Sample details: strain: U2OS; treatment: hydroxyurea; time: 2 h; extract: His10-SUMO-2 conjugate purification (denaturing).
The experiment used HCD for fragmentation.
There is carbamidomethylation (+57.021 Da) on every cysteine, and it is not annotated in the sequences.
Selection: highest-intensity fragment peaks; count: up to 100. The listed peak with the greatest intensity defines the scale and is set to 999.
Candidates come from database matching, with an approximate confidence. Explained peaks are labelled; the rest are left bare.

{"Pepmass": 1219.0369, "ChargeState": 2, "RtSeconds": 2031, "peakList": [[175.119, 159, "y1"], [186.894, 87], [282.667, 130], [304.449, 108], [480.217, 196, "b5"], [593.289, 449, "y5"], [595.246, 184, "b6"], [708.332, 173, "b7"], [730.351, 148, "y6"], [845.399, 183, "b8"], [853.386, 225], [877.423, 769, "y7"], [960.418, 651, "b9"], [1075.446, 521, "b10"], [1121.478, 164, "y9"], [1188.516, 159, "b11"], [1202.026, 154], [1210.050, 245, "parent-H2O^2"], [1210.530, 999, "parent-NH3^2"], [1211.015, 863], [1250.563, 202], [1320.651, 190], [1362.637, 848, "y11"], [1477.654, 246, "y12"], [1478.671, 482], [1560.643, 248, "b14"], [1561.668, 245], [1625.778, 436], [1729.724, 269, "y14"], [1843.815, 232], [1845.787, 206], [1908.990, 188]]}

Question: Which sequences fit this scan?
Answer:
1. LGGHDDLHDDLQEDFHGHSHR (0.99)